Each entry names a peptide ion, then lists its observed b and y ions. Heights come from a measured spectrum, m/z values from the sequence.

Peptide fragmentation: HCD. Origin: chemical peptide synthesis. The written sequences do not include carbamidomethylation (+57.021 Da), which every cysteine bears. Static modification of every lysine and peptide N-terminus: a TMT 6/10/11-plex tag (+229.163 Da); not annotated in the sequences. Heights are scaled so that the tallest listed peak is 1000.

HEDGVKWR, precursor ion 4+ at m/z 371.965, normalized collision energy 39
175.12   720 = y1
184.12   380 = b1 2+
248.64   110 = b2 2+
306.15   240 = b3 2+
334.66   120 = b4 2+
359.73   470 = y3 2+
361.20   380 = y2
367.23   970 = b1
409.27   140 = y4 2+
437.78   1000 = y5 2+
495.29   350 = y6 2+
496.27   100 = b2
559.81   170 = y7 2+
611.30   90 = b3
668.32   100 = b4

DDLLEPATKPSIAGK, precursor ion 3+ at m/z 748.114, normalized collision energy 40
345.20   220 = b1
376.28   120 = y1
433.30   240 = y2
460.22   1000 = b2
504.33   340 = y3
573.31   530 = b3
579.88   90 = y7 2+
617.42   100 = y4
630.41   80 = y8 2+
686.39   470 = b4
704.45   110 = y5
714.45   370 = y10 2+
721.42   190 = b9 2+
778.97   50 = y11 2+
801.50   980 = y6
813.46   40 = b11 2+
815.43   790 = b5
835.52   40 = y12 2+
892.06   20 = y13 2+
905.52   30 = b13 2+
912.49   60 = b6
983.52   80 = b7
1084.57   40 = b8
1158.76   30 = y7
1427.90   70 = y10

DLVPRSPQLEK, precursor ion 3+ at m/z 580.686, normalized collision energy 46
345.20   800 = b1
376.28   380 = y1
405.76   160 = b5 2+
422.26   30 = y5 2+
449.27   20 = b6 2+
458.28   910 = b2
505.32   310 = y2
557.35   1000 = b3
561.83   60 = b8 2+
592.35   100 = y8 2+
618.40   290 = y3
641.89   20 = y9 2+
654.40   40 = b4
682.89   30 = b10 2+
698.43   150 = y10 2+
746.46   100 = y4
810.50   10 = b5
843.51   190 = y5
930.55   80 = y6
1122.65   10 = b8
1183.70   20 = y8

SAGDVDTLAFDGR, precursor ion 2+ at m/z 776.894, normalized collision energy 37
175.12   110 = y1
232.14   1000 = y2
317.20   150 = b1
347.17   50 = y3
388.24   70 = b2
445.26   40 = b3
494.24   30 = y4
560.29   410 = b4
565.27   50 = y5
659.36   80 = b5
678.36   40 = y6
774.38   340 = b6
779.40   350 = y7
875.43   180 = b7
894.43   40 = y8
988.51   80 = b8
993.50   160 = y9
1059.55   70 = b9
1108.53   10 = y10
1165.55   40 = y11
1206.62   10 = b10
1236.59   40 = y12
1321.65   70 = b11

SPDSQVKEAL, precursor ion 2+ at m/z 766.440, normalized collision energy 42
132.10   10 = y1
317.20   1000 = b1
414.26   10 = b2
529.28   670 = b3
600.85   150 = b7 2+
616.31   130 = b4
665.37   170 = b8 2+
689.44   310 = y4
700.89   50 = b9 2+
744.37   360 = b5
788.51   140 = y5
843.44   150 = b6
916.57   40 = y6
1003.60   150 = y7
1118.63   30 = y8
1215.68   170 = y9

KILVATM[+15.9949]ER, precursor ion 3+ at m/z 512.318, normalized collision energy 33
175.12   1000 = y1
294.22   470 = b1 2+
304.16   130 = y2
350.76   470 = b2 2+
407.30   770 = b3 2+
456.84   530 = b4 2+
492.35   440 = b5 2+
542.88   450 = b6 2+
587.43   70 = b1
616.40   100 = b7 2+
623.28   40 = y5
680.92   260 = b8 2+
722.35   120 = y6
835.43   50 = y7
948.52   40 = y8

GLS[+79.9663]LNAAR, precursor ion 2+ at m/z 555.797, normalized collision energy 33
175.12   1000 = y1
246.16   150 = y2
287.19   180 = b1
317.19   160 = y3
400.28   180 = b2
431.24   140 = y4
544.32   370 = y5
567.27   20 = b3
794.40   50 = b5
865.44   50 = b6
936.48   30 = b7

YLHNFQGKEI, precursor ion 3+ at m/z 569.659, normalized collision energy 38
132.10   30 = y1
322.19   760 = b3 2+
379.21   1000 = b4 2+
393.23   320 = b1
452.75   310 = b5 2+
506.32   880 = b2
516.78   40 = b6 2+
618.40   90 = y3
643.38   360 = b3
675.42   600 = y4
757.42   130 = b4
803.48   240 = y5
950.55   150 = y6
1064.59   40 = y7

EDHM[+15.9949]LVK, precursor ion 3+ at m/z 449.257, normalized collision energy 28
306.15   585 = b3 2+
359.21   21 = b1
368.24   96 = y4 2+
376.28   564 = y1
379.67   1000 = b4 2+
436.21   383 = b5 2+
474.24   213 = b2
475.34   766 = y2
485.75   43 = b6 2+
494.28   32 = y6 2+
588.43   415 = y3
611.30   309 = b3
735.46   32 = y4

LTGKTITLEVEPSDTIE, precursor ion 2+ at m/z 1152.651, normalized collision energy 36
148.06   10 = y1
261.14   50 = y2
343.25   70 = b1
362.19   10 = y3
444.30   40 = b2
501.32   10 = b3
643.93   220 = b8 2+
661.30   150 = y6
708.45   1000 = b9 2+
757.98   440 = b10 2+
790.35   20 = y7
822.50   700 = b11 2+
858.58   60 = b4
871.03   50 = b12 2+
914.55   20 = b13 2+
959.63   70 = b5
972.06   140 = b14 2+
1022.58   30 = b15 2+
1072.71   70 = b6
1173.76   60 = b7
1286.84   50 = b8
1415.89   120 = b9
1514.96   50 = b10
1644.00   40 = b11

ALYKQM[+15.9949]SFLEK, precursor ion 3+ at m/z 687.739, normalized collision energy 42
301.21   1000 = b1
376.28   850 = y1
414.29   720 = b2
467.81   350 = b4 2+
505.32   450 = y2
531.84   330 = b5 2+
577.35   320 = b3
605.36   20 = b6 2+
618.40   300 = y3
648.87   30 = b7 2+
722.41   20 = b8 2+
765.47   290 = y4
843.47   10 = b10 2+
852.50   220 = y5
934.61   50 = b4
1062.67   30 = b5
1685.93   30 = b10

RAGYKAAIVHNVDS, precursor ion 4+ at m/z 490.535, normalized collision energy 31
106.05   20 = y1
221.08   60 = y2
320.15   10 = y3
392.91   30 = b7 3+
430.61   150 = b8 3+
434.19   10 = y4
463.63   990 = b9 3+
509.32   1000 = b10 3+
547.33   500 = b11 3+
571.25   10 = y5
580.35   50 = b12 3+
588.87   20 = b7 2+
618.70   40 = b13 3+
645.41   100 = b8 2+
694.94   220 = b9 2+

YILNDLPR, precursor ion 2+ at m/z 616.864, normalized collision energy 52
175.12   870 = y1
272.17   500 = y2
385.26   470 = y3
393.23   1000 = b1
500.28   20 = y4
506.32   610 = b2
614.33   20 = y5
619.40   200 = b3
727.41   10 = y6
733.44   80 = b4
848.47   110 = b5

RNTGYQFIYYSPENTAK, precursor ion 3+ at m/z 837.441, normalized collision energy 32
376.28   350 = y1
411.23   40 = b5 2+
444.75   510 = y6 2+
447.31   290 = y2
475.26   290 = b6 2+
488.27   110 = y7 2+
548.36   230 = y3
548.79   670 = b7 2+
601.36   60 = b3
605.33   990 = b8 2+
662.40   350 = y4
686.86   1000 = b9 2+
768.40   600 = b10 2+
791.45   170 = y5
811.91   600 = b11 2+
821.45   40 = b5
888.50   910 = y6
924.96   50 = b13 2+
949.51   70 = b6
975.53   410 = y7
981.98   40 = b14 2+
1096.57   100 = b7
1138.59   160 = y8
1209.66   110 = b8
1301.66   90 = y9
1372.72   60 = b9